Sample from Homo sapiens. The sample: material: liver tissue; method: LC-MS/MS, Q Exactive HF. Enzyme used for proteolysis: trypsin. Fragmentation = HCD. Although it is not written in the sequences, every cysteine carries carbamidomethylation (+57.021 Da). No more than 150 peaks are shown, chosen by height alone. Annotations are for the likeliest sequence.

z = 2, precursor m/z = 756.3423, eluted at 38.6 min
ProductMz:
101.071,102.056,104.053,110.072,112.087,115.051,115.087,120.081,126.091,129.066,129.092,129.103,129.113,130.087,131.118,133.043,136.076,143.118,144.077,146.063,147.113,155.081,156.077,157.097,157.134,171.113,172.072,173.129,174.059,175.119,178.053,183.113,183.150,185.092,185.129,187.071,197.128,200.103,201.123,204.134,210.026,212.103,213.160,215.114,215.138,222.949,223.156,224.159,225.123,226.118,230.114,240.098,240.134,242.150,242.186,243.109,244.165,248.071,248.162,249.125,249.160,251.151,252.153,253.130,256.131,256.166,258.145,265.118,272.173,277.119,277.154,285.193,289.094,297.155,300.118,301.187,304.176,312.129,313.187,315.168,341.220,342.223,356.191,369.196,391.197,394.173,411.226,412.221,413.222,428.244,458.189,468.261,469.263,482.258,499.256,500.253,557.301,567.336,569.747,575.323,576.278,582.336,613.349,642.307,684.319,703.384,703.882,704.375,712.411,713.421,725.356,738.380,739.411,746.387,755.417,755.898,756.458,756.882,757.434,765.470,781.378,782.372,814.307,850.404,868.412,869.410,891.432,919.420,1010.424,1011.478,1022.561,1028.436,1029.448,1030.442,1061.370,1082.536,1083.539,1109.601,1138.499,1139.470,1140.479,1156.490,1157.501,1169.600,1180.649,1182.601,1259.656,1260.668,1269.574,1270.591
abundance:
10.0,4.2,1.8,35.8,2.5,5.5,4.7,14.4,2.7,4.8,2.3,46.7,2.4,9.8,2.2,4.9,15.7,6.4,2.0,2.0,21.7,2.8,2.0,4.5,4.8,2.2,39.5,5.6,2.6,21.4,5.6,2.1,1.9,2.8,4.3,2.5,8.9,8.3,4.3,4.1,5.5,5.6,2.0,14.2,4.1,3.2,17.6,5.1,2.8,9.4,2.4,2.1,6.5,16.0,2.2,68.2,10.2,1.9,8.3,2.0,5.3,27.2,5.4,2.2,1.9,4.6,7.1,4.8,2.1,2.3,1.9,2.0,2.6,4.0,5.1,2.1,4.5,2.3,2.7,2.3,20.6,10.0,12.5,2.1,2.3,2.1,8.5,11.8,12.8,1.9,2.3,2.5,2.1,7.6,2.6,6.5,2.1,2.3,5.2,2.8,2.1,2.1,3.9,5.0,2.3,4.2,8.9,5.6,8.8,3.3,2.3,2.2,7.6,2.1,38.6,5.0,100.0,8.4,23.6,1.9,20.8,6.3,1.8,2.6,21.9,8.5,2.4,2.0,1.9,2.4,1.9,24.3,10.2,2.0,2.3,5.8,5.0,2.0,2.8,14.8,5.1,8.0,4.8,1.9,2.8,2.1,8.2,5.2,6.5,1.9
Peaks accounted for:
Q immonium 101.071
b1 115.051
y1-H2O 129.103
y1-NH3 130.087
C(cam) immonium 133.043
Y immonium 136.076
a2 144.077
y1 147.113
b2 172.072
a3 215.114
GAL internal 242.150
b3 243.109
y2 248.162
PSD internal 300.118
ALQ internal 313.187
b4 356.191
y7++ 391.197
y3 411.226
y4 482.258
y10-H2O++ 569.747
y6 684.319
y7 781.378
y8-H2O 850.404
y8 868.412
y8 M+1 869.410
y9-H2O 1010.424
y9 1028.436
y9 M+1 1029.448
y9 M+2 1030.442
y10-H2O 1138.499
y10-NH3 1139.470
y10-NH3 M+1 1140.479
y10 1156.490
y10 M+1 1157.501
y11 1269.574
Best candidate: [Carbamyl]-AGALQCSPSDAYTK
Estimated probability: 99%
Modified residues: carbamylation on the N-terminus
Elemental formula: C62H98N18O24S
Monoisotopic mass: 1510.6722 Da
Mass error: -1.4 ppm
Matched intensity: 38%
Precursor neutral mass: 1510.670 Da